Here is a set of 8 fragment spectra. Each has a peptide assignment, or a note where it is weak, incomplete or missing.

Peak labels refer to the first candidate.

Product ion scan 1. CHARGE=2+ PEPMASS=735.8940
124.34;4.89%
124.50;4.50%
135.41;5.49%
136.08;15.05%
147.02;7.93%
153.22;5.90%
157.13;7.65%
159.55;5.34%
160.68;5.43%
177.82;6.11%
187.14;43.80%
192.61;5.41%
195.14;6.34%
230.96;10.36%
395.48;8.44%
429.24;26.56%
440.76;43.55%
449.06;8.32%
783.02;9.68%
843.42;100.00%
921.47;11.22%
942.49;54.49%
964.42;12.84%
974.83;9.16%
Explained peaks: 429.24 (y4); 843.42 (y8); 942.49 (y9)
Best hit: GSSALIVPSTEPANK
Chance of being right: 60%
Competing matches: something else - 40%
Neutral mass: 1469.773 Da

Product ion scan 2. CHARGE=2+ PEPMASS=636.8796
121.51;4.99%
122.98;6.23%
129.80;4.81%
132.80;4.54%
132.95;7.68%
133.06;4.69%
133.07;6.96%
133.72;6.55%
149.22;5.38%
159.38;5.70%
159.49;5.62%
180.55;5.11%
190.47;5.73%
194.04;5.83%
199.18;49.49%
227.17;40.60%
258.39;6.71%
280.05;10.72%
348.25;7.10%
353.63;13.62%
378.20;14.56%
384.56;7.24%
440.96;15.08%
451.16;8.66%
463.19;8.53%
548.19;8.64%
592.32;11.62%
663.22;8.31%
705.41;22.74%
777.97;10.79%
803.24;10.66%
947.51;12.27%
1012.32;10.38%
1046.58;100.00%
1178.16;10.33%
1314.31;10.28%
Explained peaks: 378.20 (y4); 592.32 (y6); 705.41 (y7); 947.51 (y9); 1046.58 (y10); 227.17 (b2); 199.18 (a2)
Best hit: IIVNQILTGSSK
Chance of being right: 90%
Competing matches: nothing close
Precursor mass error: -0.2 ppm
Neutral mass: 1271.745 Da

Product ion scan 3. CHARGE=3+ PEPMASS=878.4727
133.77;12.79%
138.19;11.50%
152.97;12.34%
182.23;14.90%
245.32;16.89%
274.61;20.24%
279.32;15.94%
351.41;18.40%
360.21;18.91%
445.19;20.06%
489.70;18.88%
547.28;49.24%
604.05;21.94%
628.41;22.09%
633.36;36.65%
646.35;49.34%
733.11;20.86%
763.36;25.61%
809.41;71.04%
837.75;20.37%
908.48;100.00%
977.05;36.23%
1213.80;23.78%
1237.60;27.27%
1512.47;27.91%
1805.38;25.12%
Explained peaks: 547.28 (y5); 646.35 (y6); 809.41 (y7); 908.48 (y8); 1237.60 (y11); 445.19 (internal TIDD)
Best hit: IVLATNIAESAVTIDDVVYVIDSGR
Chance of being right: 60%
Competing matches: something else - 40%
Neutral mass: 2632.396 Da

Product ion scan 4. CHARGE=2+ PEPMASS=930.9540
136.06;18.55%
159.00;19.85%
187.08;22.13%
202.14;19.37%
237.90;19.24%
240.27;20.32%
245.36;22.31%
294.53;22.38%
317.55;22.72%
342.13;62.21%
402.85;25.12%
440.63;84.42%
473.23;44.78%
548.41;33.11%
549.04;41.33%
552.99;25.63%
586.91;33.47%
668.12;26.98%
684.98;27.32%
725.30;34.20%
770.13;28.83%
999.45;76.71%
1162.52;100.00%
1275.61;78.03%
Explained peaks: 999.45 (y9); 1162.52 (y10); 1275.61 (y11); 473.23 (b4); 342.13 (b3-H2O)
Best hit: ETELILYGGEFYNGQK
Chance of being right: 90%
Competing matches: nothing close
Precursor mass error: -0.4 ppm
Neutral mass: 1859.893 Da

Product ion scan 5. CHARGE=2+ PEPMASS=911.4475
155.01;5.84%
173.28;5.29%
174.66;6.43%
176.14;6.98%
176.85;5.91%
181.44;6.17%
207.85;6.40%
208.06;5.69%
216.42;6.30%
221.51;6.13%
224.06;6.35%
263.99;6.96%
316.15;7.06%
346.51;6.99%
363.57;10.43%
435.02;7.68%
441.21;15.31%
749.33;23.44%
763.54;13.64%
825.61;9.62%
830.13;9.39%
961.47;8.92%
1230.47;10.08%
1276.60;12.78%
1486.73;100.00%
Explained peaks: 749.33 (y6); 961.47 (y8); 1276.60 (y12); 1486.73 (y14)
Best hit: FSTPLGSGNVLSEEEQK
Chance of being right: 90%
Competing matches: nothing close
Precursor mass error: +0.7 ppm
Neutral mass: 1820.880 Da

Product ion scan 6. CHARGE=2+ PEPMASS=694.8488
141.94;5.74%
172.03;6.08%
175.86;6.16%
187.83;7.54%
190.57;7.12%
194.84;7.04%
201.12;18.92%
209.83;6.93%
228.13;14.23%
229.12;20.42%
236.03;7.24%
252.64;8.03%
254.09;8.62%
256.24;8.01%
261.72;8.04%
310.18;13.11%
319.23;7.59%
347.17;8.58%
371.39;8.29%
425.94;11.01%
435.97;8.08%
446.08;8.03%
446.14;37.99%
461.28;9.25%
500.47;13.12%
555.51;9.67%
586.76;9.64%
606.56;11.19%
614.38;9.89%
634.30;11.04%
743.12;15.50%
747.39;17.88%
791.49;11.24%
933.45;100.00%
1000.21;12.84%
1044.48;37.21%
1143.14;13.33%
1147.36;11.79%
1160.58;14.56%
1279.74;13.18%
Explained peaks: 634.30 (y5); 747.39 (y6); 933.45 (y8); 1160.58 (y10); 229.12 (b2); 1044.48 (y9-NH3); 310.18 (b3-H2O); 201.12 (a2); 228.13 (internal VQ)
Best hit: EVVQGELTEEQK
Chance of being right: 90%
Competing matches: nothing close
Precursor mass error: -0.0 ppm
Neutral mass: 1387.683 Da

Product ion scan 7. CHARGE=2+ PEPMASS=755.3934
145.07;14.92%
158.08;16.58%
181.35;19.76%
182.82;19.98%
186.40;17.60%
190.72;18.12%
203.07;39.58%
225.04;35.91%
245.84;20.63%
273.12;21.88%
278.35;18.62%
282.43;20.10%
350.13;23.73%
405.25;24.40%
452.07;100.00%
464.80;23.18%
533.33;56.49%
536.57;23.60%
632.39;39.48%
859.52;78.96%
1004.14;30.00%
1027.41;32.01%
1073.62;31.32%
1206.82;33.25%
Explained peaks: 533.33 (y5); 632.39 (y6); 859.52 (y8); 1073.62 (y10); 203.07 (b2); 350.13 (internal DSF)
Best hit: SDSFDVNLVSLVSK
Chance of being right: 90%
Competing matches: nothing close
Precursor mass error: +0.0 ppm
Neutral mass: 1508.772 Da

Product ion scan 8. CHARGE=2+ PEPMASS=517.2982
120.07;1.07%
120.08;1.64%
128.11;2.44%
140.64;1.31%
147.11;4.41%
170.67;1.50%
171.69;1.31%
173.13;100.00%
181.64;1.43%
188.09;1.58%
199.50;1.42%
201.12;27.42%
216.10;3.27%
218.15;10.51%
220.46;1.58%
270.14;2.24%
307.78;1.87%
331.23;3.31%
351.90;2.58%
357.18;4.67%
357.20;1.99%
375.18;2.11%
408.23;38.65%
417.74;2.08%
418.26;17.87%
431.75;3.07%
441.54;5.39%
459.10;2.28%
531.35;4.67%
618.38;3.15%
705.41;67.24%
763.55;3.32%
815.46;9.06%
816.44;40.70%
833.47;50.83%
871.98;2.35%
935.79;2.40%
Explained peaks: 147.11 (y1); 218.15 (y2); 331.23 (y3); 418.26 (y4); 531.35 (y5); 618.38 (y6); 705.41 (y7); 833.47 (y8); 201.12 (b2); 816.44 (b8); 815.46 (y8-H2O); 408.23 (y8-H2O(2+)); 173.13 (a2); 216.10 (internal QS); 375.18 (internal SSLS)
Best hit: SLQSSLSIAK
Chance of being right: 99%
Competing matches: nothing close
Precursor mass error: +0.3 ppm
Neutral mass: 1032.582 Da

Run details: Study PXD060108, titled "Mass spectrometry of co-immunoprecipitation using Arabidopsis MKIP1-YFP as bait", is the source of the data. This sample is of Arabidopsis thaliana origin. Enzyme used for proteolysis: trypsin. Mass spectrometer: Q Exactive. The peak lists were processed by MaxQuant, which moves fragments of known charge to their 1+ m/z.